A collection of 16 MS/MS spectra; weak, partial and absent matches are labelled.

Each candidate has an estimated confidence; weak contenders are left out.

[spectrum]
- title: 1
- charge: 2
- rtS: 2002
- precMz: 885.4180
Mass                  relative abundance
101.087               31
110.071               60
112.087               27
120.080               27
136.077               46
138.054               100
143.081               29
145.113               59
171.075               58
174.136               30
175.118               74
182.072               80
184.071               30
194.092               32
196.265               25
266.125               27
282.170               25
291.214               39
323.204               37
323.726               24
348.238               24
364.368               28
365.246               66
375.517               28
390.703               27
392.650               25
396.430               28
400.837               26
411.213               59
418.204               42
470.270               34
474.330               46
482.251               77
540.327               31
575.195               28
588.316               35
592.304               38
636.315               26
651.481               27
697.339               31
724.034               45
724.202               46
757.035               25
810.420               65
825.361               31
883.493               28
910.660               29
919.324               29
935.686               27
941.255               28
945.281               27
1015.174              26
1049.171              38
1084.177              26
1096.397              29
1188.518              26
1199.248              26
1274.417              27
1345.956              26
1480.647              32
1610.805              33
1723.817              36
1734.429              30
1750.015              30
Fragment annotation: y1 +R 175.12, y3 +QD 418.20, y6 +AAH 697.34, y7 +L 810.42, b1 +[iTRAQ4plex]-H 282.17, b2 +E 411.21, b3 +A 482.25, imm H 110.07, imm R-NH3 112.09, imm F 120.08
Candidate: [iTRAQ4plex]-HEAFESDLAAHQDR, high, 99%

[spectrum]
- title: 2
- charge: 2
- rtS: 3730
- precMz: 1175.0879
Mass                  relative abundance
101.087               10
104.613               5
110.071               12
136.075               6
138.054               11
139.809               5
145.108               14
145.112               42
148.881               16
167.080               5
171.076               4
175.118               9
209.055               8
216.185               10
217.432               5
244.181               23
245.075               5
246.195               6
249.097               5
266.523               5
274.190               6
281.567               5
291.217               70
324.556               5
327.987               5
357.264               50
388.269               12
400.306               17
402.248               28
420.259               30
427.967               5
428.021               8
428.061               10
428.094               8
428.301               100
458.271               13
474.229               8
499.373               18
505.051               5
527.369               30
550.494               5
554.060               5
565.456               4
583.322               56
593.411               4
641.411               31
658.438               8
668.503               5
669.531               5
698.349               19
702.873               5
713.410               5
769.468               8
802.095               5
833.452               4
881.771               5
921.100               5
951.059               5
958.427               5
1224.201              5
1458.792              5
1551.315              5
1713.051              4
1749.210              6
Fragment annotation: y1 +K[iTRAQ4plex] 291.22, y2 +E 420.26, y3 +Y 583.32, y4 +D 698.35, y6 +ME 958.43, b1 +[iTRAQ4plex]-V 244.18, b2 +L 357.26, b3 +A 428.30, b4 +V 527.37, b5 +N 641.41, b6 +Q 769.47, y1-NH3 274.19, y2-H2O 402.25, a1 216.19, a3 400.31, a4 499.37, internal ED 245.08, imm H 110.07, imm Y 136.08
Candidate: [iTRAQ4plex]-VLAVNQENEHLMEDYEK[iTRAQ4plex], high, 99%

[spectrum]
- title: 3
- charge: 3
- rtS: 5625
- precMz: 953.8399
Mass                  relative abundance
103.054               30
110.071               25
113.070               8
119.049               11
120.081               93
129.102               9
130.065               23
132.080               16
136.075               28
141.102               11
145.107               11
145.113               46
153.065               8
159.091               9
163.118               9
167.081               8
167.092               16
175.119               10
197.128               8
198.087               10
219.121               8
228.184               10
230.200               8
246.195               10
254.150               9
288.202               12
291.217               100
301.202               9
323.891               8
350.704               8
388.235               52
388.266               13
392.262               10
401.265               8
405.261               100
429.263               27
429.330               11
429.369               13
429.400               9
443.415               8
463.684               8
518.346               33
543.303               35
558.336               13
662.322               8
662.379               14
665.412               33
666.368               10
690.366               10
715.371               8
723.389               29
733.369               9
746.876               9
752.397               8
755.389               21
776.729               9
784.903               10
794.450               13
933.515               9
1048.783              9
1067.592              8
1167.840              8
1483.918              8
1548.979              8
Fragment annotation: y1 +K[iTRAQ4plex] 291.22, y2 +N 405.26, y3 +I 518.35, y4 +F 665.41, y5 +E 794.45, b3 +[iTRAQ4plex]-IGN 429.26, b4 +N 543.30, b5 +F 690.37, b11²⁺ 755.39, y2-NH3 388.24, b11-NH3²⁺ 746.88, a1 230.20, a3 401.27, a5 662.38, internal DGLK[iTRAQ4plex] 558.34, imm F 120.08
Candidate: [iTRAQ4plex]-IGNNFM[Oxidation]DGLK[iTRAQ4plex]DGIILC[Carbamidomethyl]EFINK[iTRAQ4plex], fairly high, 90%

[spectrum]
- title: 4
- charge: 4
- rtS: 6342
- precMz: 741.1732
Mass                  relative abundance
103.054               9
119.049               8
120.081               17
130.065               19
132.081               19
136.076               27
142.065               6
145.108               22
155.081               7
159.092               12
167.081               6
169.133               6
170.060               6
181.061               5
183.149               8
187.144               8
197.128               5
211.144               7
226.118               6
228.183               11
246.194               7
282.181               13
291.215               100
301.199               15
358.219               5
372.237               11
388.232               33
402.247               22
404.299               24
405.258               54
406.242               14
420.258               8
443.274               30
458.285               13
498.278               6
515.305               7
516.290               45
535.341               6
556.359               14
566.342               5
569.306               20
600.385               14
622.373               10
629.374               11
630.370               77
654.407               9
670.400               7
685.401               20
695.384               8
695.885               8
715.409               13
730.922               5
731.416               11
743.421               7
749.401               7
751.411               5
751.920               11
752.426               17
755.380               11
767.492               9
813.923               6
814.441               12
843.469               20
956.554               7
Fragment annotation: y1 +K[iTRAQ4plex] 291.22, y2 +N 405.26, y4 +PQ 630.37, y5 +T 731.42, y9²⁺ 695.38, y10²⁺ +L 751.92, b4 600.39, b5 +D 715.41, b6 +Q 843.47, b7 +L 956.55, y2-NH3 388.23, y3-H2O 515.31, y3-NH3 516.29, internal PQ 226.12, internal K[iTRAQ4plex]E 402.25, internal LK[iTRAQ4plex]DQ 629.37, imm Y 136.08, tag ion 145.11, y9²⁺+i 695.89, y10²⁺+i 752.43
Candidate: [Acetyl]-ATLK[iTRAQ4plex]DQLIYNLLK[iTRAQ4plex]EEQTPQNK[iTRAQ4plex], high, 99%

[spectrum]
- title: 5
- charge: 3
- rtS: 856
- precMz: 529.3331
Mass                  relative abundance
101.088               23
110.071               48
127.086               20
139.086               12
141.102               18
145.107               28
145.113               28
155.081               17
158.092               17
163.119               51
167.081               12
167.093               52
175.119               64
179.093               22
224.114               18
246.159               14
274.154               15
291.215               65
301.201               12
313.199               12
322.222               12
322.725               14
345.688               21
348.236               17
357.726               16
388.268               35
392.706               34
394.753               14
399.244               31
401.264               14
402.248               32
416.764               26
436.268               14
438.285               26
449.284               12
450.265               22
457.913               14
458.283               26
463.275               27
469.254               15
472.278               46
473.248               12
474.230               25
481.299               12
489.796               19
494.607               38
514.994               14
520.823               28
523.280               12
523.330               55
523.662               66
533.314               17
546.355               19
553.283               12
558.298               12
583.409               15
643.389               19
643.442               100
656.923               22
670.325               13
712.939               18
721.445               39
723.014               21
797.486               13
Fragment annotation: y1 +R 175.12, y4 +PVK[iTRAQ4plex] 643.44, y4²⁺ 322.22, y8²⁺ 520.82, y9²⁺ +K[iTRAQ4plex] 656.92, y9³⁺ 438.29, b1 +[iTRAQ4plex]-E 274.15, b2 +K[iTRAQ4plex] 546.36, b4²⁺ +PA 357.73, b6²⁺ +TQ 472.28, y1-NH3 158.09, b3-H2O²⁺ 313.20, b5-H2O 797.49, b5-H2O²⁺ 399.24, b6-H2O²⁺ 463.28, a1 246.16, precursor-H2O³⁺ 523.33, precursor-NH3³⁺ 523.66
Candidate: [iTRAQ4plex]-EK[iTRAQ4plex]PATQPVK[iTRAQ4plex]R, high, 99%

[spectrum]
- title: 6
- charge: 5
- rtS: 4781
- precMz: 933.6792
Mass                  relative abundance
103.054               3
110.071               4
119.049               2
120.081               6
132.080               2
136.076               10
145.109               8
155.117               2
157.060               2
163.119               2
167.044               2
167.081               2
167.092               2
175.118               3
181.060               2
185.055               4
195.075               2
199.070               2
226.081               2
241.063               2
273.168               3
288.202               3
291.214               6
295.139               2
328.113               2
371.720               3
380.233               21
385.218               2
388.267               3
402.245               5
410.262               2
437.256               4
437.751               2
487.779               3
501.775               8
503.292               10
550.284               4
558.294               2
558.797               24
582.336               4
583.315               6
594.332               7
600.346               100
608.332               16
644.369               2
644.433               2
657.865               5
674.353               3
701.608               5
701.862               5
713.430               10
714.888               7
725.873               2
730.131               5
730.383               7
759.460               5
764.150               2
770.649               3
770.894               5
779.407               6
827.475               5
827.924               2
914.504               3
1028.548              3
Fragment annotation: y1 +R 175.12, y2 +L 288.20, y3 +N 402.25, y4 +T 503.29, y5 +P 600.35, y6 +I 713.43, y7 +N 827.48, y8 +S 914.50, y9 +N 1028.55, b1 +[iTRAQ4plex]-Q 273.17, b3 +VK[iTRAQ4plex] 644.43, b4 +D 759.46, b4²⁺ 380.23, b5²⁺ +N 437.26, b6²⁺ +E 501.78, b7²⁺ +N 558.80, b8²⁺ +V 608.33, b9²⁺ +V 657.87, b10²⁺ +N 714.89, b11²⁺ +E 779.41, y3-NH3 385.22, y5-H2O 582.34, y5-NH3 583.32, b4-NH3²⁺ 371.72, b7-NH3²⁺ 550.28, b11-NH3²⁺ 770.89, internal K[iTRAQ4plex]H 410.26, internal ELEK[iTRAQ4plex] 644.37, imm H 110.07, imm Y 136.08, tag ion 145.11
Candidate: [iTRAQ4plex]-QVK[iTRAQ4plex]DNENVVNEYSSELEK[iTRAQ4plex]HQLYIDETVNSNIPTNLR, high, 99%

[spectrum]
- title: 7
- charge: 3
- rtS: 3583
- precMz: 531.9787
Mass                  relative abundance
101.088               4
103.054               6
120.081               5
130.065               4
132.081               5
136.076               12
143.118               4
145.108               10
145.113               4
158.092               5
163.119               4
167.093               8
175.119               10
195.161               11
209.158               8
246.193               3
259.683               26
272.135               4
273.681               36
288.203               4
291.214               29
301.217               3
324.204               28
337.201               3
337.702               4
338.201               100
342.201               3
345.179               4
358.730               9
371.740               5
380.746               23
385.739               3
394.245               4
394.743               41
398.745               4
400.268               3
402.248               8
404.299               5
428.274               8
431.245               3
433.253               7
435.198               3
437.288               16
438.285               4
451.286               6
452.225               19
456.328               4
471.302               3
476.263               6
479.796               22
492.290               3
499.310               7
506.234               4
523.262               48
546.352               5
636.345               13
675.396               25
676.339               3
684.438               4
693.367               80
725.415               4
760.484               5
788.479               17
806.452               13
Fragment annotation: y1 +R 175.12, y3 +YN 452.23, y4 +A 523.26, y5 +I 636.35, y6 +G 693.37, y7 +I 806.45, b1²⁺ +[iTRAQ4plex]-K[iTRAQ4plex] 209.16, b2 +E 546.35, b2²⁺ 273.68, b3 +E 675.40, b3²⁺ 338.20, b4 +L 788.48, b4²⁺ 394.74, b5²⁺ +I 451.29, b6²⁺ +G 479.80, y1-NH3 158.09, y2-NH3 272.14, y3-NH3 435.20, y4-NH3 506.23, y6-NH3 676.34, b4-H2O²⁺ 385.74, a4 760.48, imm Y 136.08
Candidate: [iTRAQ4plex]-K[iTRAQ4plex]EELIGIAYNR, high, 99%

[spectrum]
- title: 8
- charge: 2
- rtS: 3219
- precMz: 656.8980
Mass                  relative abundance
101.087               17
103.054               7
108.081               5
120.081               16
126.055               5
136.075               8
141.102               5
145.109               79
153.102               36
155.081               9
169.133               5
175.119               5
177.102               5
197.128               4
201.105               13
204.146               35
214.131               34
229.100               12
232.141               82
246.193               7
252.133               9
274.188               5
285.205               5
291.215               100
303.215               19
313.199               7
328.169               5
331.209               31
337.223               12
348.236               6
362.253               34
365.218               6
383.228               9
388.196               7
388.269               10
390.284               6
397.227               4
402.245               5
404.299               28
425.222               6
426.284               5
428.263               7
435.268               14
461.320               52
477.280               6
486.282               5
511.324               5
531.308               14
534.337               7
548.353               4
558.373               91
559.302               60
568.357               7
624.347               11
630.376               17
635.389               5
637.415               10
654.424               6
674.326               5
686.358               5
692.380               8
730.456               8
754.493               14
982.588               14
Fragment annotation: y1 +K[iTRAQ4plex] 291.22, y2 +I 404.30, y3 +G 461.32, y4 +P 558.37, y6 +VP 754.49, y8 +PM 982.59, b1 +[iTRAQ4plex]-S 232.14, b2 +V 331.21, b3 +P 428.26, b4 +M 559.30, y1-NH3 274.19, b2-H2O 313.20, a1 204.15, a2 303.22, a4 531.31, internal PG 155.08, internal VP-CO 169.13, internal VP 197.13, internal PM-CO 201.11, internal PM 229.10, internal PPG 252.13, internal VPM 328.17, internal PPGI 365.22, internal PMVP 425.22, tag ion 145.11
Candidate: [iTRAQ4plex]-SVPMVPPGIK[iTRAQ4plex], high, 99%

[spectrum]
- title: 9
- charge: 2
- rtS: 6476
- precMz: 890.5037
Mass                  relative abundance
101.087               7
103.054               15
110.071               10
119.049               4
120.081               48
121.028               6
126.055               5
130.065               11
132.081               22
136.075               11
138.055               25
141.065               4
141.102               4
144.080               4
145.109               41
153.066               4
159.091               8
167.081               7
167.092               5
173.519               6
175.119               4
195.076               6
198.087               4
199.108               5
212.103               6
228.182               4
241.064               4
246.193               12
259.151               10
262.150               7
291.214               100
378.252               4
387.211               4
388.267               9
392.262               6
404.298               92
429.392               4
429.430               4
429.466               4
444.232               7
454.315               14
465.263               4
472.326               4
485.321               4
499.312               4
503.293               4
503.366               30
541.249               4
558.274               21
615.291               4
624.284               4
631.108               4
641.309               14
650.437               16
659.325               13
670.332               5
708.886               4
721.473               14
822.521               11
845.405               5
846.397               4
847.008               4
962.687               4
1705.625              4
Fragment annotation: y1 +K[iTRAQ4plex] 291.21, y2 +L 404.30, y3 +V 503.37, y4 +F 650.44, y5 +A 721.47, y6 +T 822.52, b1 +[iTRAQ4plex]-N 259.15, b2 +Q 387.21, b3 +G 444.23, b4 +N 558.27, b5 +T 659.33, b6 +W 845.41, b4-NH3 541.25, b5-H2O 641.31, imm F 120.08, imm W 159.09, tag ion 145.11
Candidate: [iTRAQ4plex]-NQGNTWLTAFVLK[iTRAQ4plex], high, 99%

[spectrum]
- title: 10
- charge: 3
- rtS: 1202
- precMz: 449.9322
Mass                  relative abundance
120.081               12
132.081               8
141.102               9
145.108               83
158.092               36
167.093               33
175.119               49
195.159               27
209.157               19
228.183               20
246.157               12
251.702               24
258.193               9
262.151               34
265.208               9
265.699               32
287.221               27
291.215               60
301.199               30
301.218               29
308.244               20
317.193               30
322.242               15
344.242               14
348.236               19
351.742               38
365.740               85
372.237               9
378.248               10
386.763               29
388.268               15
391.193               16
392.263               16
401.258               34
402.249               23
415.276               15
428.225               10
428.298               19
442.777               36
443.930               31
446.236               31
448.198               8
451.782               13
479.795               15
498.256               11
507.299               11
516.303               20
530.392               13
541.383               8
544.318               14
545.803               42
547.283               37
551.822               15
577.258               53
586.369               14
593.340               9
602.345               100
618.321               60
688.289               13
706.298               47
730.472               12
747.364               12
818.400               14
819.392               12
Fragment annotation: y1 +R 175.12, y2 +A 246.16, y3 +A 317.19, y4 +E 446.24, y5 +T 547.28, y6 +A 618.32, y7 +E 747.36, y8 +A 818.40, y9²⁺ +K[iTRAQ4plex] 545.80, b1 +[iTRAQ4plex]-L 258.19, b2 +K[iTRAQ4plex] 530.39, b2²⁺ 265.70, b3²⁺ +A 301.22, b4 +E 730.47, b4²⁺ 365.74, b5²⁺ +A 401.26, b6²⁺ +T 451.78, b7²⁺ +E 516.30, b8²⁺ +A 551.82, y1-NH3 158.09, y4-H2O 428.23, b6-H2O²⁺ 442.78, b7-H2O²⁺ 507.30, precursor-H2O³⁺ 443.93, internal K[iTRAQ4plex]A 344.24, internal K[iTRAQ4plex]AEA 544.32, tag ion 145.11
Candidate: [iTRAQ4plex]-LK[iTRAQ4plex]AEATEAAR, high, 99%

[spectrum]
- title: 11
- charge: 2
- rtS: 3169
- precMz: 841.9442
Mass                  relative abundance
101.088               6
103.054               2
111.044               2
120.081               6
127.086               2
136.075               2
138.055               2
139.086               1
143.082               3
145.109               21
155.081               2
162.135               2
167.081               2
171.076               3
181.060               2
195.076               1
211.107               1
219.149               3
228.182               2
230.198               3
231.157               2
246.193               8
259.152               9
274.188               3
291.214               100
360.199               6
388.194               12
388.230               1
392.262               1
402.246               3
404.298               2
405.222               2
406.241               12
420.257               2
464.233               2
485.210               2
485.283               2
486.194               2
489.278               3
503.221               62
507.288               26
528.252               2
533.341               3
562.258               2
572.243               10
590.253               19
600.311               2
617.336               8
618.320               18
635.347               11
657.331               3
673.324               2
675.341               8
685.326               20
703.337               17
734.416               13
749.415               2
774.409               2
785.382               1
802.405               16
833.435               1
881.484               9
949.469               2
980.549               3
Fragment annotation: y1 +K[iTRAQ4plex] 291.21, y2 +D 406.24, y3 +T 507.29, y4 +Q 635.35, y5 +V 734.42, y6 +F 881.48, y7 +V 980.55, b1 +[iTRAQ4plex]-N 259.15, b2 +E 388.19, b3 +D 503.22, b4 +S 590.25, b5 +L 703.34, b6 +V 802.41, b7 +F 949.47, y1-NH3 274.19, y2-H2O 388.23, y3-H2O 489.28, y4-H2O 617.34, y4-NH3 618.32, b3-H2O 485.21, b3-NH3 486.19, b4-H2O 572.24, b5-H2O 685.33, b6-NH3 785.38, a1 231.16, a2 360.20, a4 562.26, a5 675.34, a6 774.41, precursor-NH3²⁺ 833.44, imm F 120.08, tag ion 145.11
Candidate: [iTRAQ4plex]-NEDSLVFVQTDK[iTRAQ4plex], high, 99%

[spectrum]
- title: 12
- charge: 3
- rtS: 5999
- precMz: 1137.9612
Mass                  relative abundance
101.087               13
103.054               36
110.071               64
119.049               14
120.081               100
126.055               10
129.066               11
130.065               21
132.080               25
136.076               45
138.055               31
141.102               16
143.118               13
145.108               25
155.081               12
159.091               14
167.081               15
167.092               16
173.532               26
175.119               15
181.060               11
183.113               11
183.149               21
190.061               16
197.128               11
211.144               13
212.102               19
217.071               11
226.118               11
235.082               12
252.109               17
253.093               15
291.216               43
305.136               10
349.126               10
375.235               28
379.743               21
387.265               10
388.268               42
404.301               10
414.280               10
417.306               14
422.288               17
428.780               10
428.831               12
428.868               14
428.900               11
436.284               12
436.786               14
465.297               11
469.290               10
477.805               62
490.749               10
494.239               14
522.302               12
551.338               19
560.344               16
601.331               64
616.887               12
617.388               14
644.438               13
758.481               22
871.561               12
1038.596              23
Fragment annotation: y1 +R 175.12, y3 +SL 375.24, y5 +PE 601.33, y9 1038.60, b1 +[iTRAQ4plex]-K[iTRAQ4plex] 417.31, b3 +LN 644.44, b4 +N 758.48, b4²⁺ 379.74, b5 +L 871.56, b5²⁺ 436.28, b7²⁺ +TF 560.34, b8²⁺ +L 616.89, b6-H2O²⁺ 477.81, b7-H2O²⁺ 551.34, internal PL-CO 183.15, internal VP 197.13, internal PL 211.14, internal HN 252.11, internal DH 253.09, imm H 110.07, imm F 120.08, imm Y 136.08, tag ion 145.11, b8²⁺+i 617.39
Candidate: [iTRAQ4plex]-K[iTRAQ4plex]LNNLTFLYLDHNALESVPLNLPESLR, fairly high, 90%

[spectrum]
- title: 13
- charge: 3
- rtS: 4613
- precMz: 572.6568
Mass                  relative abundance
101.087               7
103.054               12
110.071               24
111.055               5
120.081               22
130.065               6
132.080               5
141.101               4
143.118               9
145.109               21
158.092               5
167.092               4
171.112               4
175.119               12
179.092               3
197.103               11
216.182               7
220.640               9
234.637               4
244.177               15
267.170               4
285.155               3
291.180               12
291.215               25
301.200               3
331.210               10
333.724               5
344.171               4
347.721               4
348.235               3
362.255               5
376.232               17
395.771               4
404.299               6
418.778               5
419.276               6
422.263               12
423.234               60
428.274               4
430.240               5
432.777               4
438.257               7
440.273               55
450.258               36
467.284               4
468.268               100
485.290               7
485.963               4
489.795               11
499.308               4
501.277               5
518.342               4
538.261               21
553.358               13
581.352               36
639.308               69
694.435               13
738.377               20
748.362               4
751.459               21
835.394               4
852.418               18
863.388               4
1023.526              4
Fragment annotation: y1 +R 175.12, y3 +FT 423.23, y4 +D 538.26, y5 +T 639.31, y6 +V 738.38, y7 +N 852.42, b1 +[iTRAQ4plex]-V 244.18, b2 +S 331.21, b3 +H 468.27, b3²⁺ 234.64, b4 +L 581.35, b4²⁺ 291.18, b5 +L 694.44, b5²⁺ 347.72, b6 +G 751.46, b6²⁺ 376.23, b7²⁺ +I 432.78, b8²⁺ +N 489.80, y1-NH3 158.09, y7-NH3 835.39, b3-H2O 450.26, a1 216.18, a3 440.27, a4 553.36, internal LG-CO 143.12, internal LG 171.11, internal GIN 285.16, imm H 110.07, imm F 120.08, tag ion 145.11
Candidate: [iTRAQ4plex]-VSHLLGINVTDFTR, high, 99%

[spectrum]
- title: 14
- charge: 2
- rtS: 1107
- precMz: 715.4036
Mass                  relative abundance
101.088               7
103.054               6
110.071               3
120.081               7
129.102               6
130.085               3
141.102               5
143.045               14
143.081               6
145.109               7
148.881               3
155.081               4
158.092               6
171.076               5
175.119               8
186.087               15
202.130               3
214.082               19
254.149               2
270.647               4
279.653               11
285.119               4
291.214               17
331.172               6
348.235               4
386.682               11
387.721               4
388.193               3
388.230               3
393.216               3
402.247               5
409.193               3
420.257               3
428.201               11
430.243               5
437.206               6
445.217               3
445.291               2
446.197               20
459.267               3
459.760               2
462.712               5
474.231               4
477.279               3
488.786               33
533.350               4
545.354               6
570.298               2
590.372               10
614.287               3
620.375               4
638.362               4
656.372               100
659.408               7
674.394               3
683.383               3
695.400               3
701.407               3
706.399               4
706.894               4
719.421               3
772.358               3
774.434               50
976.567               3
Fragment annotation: y1 +R 175.12, y6 656.37, b3 +[iTRAQ4plex]-NQK[iTRAQ4plex] 659.41, b4 +D 774.43, y1-NH3 158.09, y6-H2O 638.36, precursor-H2O²⁺ 706.40, precursor-NH3²⁺ 706.89, internal PGV 254.15, tag ion 145.11
Candidate: [iTRAQ4plex]-NQK[iTRAQ4plex]DPGVLDR, medium, 80%

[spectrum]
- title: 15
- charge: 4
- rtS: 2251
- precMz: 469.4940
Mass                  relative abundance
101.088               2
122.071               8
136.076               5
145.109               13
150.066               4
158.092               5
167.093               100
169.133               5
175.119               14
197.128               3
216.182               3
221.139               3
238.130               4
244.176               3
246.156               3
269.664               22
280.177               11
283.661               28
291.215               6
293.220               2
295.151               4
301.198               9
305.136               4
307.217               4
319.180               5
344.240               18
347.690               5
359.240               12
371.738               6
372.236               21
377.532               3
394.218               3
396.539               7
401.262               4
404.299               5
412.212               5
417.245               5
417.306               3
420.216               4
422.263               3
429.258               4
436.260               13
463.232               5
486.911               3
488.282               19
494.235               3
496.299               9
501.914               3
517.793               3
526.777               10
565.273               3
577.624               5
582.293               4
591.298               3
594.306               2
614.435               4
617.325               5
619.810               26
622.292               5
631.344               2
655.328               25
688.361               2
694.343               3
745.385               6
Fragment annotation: y1 +R 175.12, y2 +A 246.16, y3 +L 359.24, y4 +H 496.30, b1 +[iTRAQ4plex]-K[iTRAQ4plex] 417.31, b3²⁺ +PV 307.22, b4²⁺ +E 371.74, b5²⁺ +E 436.26, b6²⁺ +Y 517.79, y1-NH3 158.09, imm Y 136.08, tag ion 145.11
Candidate: [iTRAQ4plex]-K[iTRAQ4plex]PVEEYANC[Carbamidomethyl]HLAR, fairly high, 90%

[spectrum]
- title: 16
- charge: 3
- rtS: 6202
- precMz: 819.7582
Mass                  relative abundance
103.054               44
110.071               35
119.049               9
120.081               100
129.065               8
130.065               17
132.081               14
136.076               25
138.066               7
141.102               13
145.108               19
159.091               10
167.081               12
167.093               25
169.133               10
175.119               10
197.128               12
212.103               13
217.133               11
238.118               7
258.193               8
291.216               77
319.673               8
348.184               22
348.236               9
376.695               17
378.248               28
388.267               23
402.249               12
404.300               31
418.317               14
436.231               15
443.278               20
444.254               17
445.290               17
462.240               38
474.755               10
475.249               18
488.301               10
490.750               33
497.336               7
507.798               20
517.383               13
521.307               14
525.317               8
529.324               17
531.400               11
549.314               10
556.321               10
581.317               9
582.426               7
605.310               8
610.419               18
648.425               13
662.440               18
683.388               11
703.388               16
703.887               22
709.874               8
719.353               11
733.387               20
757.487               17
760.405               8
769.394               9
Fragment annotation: y1 +R 175.12, y3 +FN 436.23, y4 +I 549.31, b3 +[iTRAQ4plex]-RPV 497.34, b4 +L 610.42, b5 +F 757.49, b6²⁺ +Q 443.28, b7²⁺ +E 507.80, b10²⁺ +YLD 703.39, a4 582.43, imm F 120.08, imm Y 136.08, tag ion 145.11, b10²⁺+i 703.89
Candidate: [iTRAQ4plex]-RPVLFQEYLDIDQM[Oxidation]IFNR, high, 99%

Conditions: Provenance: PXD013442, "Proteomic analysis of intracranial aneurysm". Organism(s): Homo sapiens. Proteins were digested with trypsin. MS/MS on LTQ Orbitrap, fragmentation by HCD.